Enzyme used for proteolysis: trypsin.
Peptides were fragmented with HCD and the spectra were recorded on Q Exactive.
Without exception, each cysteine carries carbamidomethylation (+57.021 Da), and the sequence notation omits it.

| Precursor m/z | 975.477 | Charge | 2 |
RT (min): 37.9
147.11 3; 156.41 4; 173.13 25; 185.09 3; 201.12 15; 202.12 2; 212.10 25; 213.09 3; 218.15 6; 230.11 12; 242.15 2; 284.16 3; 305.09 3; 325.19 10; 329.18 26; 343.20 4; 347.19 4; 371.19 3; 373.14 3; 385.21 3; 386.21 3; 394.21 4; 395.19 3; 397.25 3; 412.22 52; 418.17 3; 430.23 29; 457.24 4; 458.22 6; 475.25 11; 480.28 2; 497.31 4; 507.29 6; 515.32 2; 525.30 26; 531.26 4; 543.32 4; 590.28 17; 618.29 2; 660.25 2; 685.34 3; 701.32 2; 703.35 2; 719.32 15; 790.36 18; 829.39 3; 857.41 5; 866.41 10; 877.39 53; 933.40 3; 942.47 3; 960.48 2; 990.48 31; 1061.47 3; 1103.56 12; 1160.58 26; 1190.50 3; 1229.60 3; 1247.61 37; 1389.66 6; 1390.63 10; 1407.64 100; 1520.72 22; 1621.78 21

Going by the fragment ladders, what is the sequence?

The precursor ion at m/z 975.477 carries charge 2+, so its neutral mass is 1948.939 Da.

y series read C-terminus first; origin at water plus a proton (19.018):
y1 147.11: +128.09 = K
y2 218.15: +71.04 = A
y3 347.19: +129.04 = E
y4 475.25: +128.06 = Q
y5 590.28: +115.03 = D
y6 719.32: +129.04 = E
y7 790.36: +71.04 = A
y8 877.39: +87.03 = S
y9 990.48: +113.09 = L/I
y10 1103.56: +113.08 = L/I
y12 1247.61: +144.05 = perhaps G + S (order unknown)
y13 1407.64: +160.03 = C(+57.02)
y14 1520.72: +113.08 = L/I
y15 1621.78: +101.06 = T
Remainder from the last y ion to MH+: 328.17 = a gap (residues unknown)

b series, N-terminal end first, starting from the mass of a proton (1.007):
b2 201.12: +200.11 = perhaps L/I + S, or T + V (order unknown)
b3 329.18: +128.06 = Q
b4 430.23: +101.05 = T
b5 543.32: +113.09 = L/I
b ion 960.48: +417.16 = a gap (residues unknown)

These singly charged ions give only part of the sequence: (200.11 Da)QTLC(144.05 Da)LLSAEDQEAK. L is written for L/I.

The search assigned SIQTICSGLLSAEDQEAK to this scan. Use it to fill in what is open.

SI accounts for the 200.11 gap (calc. 200.116).
SG accounts for the 144.05 gap (calc. 144.053).
Peptide mass: 1948.941 Da (calculated).

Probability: 99%
Peak identities: 147.11 = y1+, 218.15 = y2+, 347.19 = y3+, 475.25 = y4+, 590.28 = y5+, 719.32 = y6+, 790.36 = y7+, 877.39 = y8+, 990.48 = y9+, 1103.56 = y10+, 1247.61 = y12+, 1407.64 = y13+, 1520.72 = y14+, 1621.78 = y15+, 201.12 = b2+, 329.18 = b3+, 430.23 = b4+, 543.32 = b5+, 960.48 = b9+, 457.24 = y4-H2O+, 458.22 = y4-NH3+, 1229.60 = y12-H2O+, 1390.63 = y13-NH3+, 866.41 = y16-H2O++, 412.22 = b4-H2O+, 525.30 = b5-H2O+, 685.34 = b6-H2O+, 829.39 = b8-H2O+, 942.47 = b9-H2O+, 173.13 = a2+, 515.32 = a5+, 202.12 = internal QT-CO, 212.10 = internal QT-H2O, 230.11 = internal QT, 242.15 = internal IQ, 305.09 = internal CSG, 325.19 = internal IQT-H2O, 343.20 = internal IQT, 373.14 = internal EDQ, 418.17 = internal ICSG